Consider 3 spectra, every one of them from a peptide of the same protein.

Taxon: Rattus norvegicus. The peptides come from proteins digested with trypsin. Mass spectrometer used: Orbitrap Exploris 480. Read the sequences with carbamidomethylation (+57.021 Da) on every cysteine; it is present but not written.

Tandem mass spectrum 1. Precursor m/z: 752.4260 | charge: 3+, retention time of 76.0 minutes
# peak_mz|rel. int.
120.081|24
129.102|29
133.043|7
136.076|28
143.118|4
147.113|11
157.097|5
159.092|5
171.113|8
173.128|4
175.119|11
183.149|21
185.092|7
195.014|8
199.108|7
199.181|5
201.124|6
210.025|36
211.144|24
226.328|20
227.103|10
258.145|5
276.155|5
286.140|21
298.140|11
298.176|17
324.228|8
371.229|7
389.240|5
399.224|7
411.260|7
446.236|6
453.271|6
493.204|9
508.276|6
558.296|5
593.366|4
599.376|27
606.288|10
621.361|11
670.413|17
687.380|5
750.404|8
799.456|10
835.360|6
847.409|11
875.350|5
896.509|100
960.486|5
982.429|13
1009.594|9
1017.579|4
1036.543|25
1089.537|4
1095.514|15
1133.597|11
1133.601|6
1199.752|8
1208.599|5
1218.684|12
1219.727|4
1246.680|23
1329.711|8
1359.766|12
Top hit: LGDLLKDHGSPLLPEAPLLEK (99%)
Matched peaks:
y1: 147.113
y2: 276.155
y3: 389.240
y5: 599.376
y6: 670.413
y7: 799.456
y8: 896.509
y9: 1009.594
y11: 1219.727
b2: 171.113
b3: 286.140
b4: 399.224
b10: 1036.543
b11: 1133.597
b12: 1246.680
b13: 1359.766
y1-H2O: 129.102
y3-H2O: 371.229
b11-H2O²⁺: 558.296
a2: 143.118
a3: 258.145
a12: 1218.684
internal-SP-CO: 157.097
internal-PL-CO: 183.149
internal-SP: 185.092
internal-PE-CO: 199.108
internal-PL: 211.144
internal-PE: 227.103
internal-PEA: 298.140
internal-SPL: 298.176
internal-PLL: 324.228
internal-SPLL: 411.260
internal-LLPE: 453.271
internal-PEAPL: 508.276
internal-PLLPEA: 621.361

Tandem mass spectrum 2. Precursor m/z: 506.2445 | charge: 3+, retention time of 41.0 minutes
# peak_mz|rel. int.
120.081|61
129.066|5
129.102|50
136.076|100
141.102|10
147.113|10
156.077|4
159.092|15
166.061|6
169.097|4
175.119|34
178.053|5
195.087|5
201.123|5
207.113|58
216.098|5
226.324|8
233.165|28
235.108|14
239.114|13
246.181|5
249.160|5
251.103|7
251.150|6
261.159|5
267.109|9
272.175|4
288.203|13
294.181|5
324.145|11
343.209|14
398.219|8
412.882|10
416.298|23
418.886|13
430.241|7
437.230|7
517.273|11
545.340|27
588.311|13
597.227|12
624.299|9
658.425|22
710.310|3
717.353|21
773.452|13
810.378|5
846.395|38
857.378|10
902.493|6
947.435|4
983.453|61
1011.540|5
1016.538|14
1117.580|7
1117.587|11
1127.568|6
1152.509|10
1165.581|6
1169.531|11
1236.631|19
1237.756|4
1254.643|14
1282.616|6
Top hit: AYLWHEEASSPAR (99%)
Matched peaks:
y1: 175.119
y3: 343.209
y4: 430.241
y5: 517.273
y6: 588.311
y7: 717.353
y8: 846.395
y9: 983.453
y10: 1169.531
y11: 1282.616
b2: 235.108
y10-NH3: 1152.509
a2: 207.113
internal-PA-CO: 141.102
internal-PA: 169.097
internal-HE-CO: 239.114
internal-HE: 267.109
internal-WH: 324.145
internal-LWH: 437.230
Y immonium: 136.076
W immonium: 159.092
Looks chimeric with: FIHTNEDLEKLR (3+), giving b2 261.159, y2 288.203, b3 398.219, y3 416.298, y4 545.340, y5 658.425, y6 773.452, b7 857.378, y7 902.493, y8 1016.538, y9 1117.587, y10 1254.643

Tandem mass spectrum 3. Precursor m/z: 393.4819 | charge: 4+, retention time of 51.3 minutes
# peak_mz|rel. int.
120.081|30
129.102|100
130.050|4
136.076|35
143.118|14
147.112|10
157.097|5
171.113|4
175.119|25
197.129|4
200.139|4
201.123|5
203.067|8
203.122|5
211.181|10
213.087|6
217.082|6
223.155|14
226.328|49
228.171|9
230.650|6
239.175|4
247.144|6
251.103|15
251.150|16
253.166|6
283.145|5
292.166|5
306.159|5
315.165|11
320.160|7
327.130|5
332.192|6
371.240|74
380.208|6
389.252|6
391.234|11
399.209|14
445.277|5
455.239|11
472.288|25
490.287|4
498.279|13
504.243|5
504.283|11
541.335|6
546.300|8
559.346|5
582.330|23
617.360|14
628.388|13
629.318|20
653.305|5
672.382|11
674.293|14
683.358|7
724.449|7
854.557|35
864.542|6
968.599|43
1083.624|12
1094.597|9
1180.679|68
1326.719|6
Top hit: VKYPDNLLRPLSR (99%)
Matched peaks:
y1: 175.119
y4: 472.288
y5: 628.388
y6²⁺: 371.240
y7: 854.557
y8: 968.599
y9: 1083.624
y10: 1180.679
y11²⁺: 672.382
b2: 228.171
b3: 391.234
y6-NH3: 724.449
y10-NH3²⁺: 582.330
y11-NH3: 1326.719
internal-LS: 201.123
internal-PD: 213.087
internal-KY: 292.166
internal-PDN: 327.130
internal-KYPD: 504.243
Y immonium: 136.076

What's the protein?
Receptor-type tyrosine-protein phosphatase N2 (Ptprn2, Q63475).

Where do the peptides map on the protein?
AYLWHEEASSPAR (114-126), VKYPDNLLRPLSR (207-219), LGDLLKDHGSPLLPEAPLLEK (387-407).

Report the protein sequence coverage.
Coverage by residue: 47 of 1004 (5%).